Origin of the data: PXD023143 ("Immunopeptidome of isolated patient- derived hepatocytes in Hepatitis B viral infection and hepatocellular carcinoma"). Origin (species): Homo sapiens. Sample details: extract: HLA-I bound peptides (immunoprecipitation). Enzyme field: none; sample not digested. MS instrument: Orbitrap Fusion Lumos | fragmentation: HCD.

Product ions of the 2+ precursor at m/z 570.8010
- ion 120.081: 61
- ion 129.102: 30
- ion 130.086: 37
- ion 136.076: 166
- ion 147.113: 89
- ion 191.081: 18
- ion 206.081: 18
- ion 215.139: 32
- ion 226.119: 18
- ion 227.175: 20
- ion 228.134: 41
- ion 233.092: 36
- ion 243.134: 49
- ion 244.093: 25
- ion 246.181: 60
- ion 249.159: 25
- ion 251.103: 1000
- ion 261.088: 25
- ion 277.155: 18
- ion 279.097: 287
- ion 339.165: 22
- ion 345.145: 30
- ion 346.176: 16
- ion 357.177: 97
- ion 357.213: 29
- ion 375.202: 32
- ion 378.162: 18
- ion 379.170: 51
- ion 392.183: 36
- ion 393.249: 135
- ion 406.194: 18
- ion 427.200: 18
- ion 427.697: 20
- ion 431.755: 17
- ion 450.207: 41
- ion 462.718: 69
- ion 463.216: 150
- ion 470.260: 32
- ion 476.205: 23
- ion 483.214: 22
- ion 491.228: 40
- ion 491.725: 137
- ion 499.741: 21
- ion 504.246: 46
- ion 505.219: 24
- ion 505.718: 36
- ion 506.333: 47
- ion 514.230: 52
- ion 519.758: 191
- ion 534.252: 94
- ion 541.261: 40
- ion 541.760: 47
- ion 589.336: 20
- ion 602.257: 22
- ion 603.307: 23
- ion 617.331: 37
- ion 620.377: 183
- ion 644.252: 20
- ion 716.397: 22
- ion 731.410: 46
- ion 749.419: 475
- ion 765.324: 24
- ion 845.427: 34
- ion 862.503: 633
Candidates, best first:
* DYLENIFVK: 0.99
Mods: none; Elemental formula: C54H81N11O16; Monoisotopic mass: 1139.5863 Da; Error: +1.0 ppm; Intensity explained: 72%; Cleavages seen: 7 of 8; Precursor neutral mass: 1139.587 Da; Residues whose order the peaks leave open: D1-Y2
Assignments:
* 120.081 = F immonium
* 129.102 = y1-18
* 130.086 = y1-17
* 136.076 = Y immonium
* 147.113 = y1
* 215.139 = int(LE-28)
* 228.134 = int(NI)
* 243.134 = int(LE)
* 244.093 = int(EN)
* 246.181 = y2
* 249.159 = int(YL-28)
* 251.103 = a2
* 261.088 = b2-18
* 277.155 = int(YL)
* 279.097 = b2
* 339.165 = int(LEN-18)
* 357.177 = int(LEN)
* 375.202 = int(NIF)
* 392.183 = b3
* 393.249 = y3
* 406.194 = int(YLE)
* 431.755 = y7^2
* 470.260 = int(LENI)
* 504.246 = int(ENIF)
* 506.333 = y4
* 620.377 = y5
* 731.410 = y6-18
* 749.419 = y6
* 862.503 = y7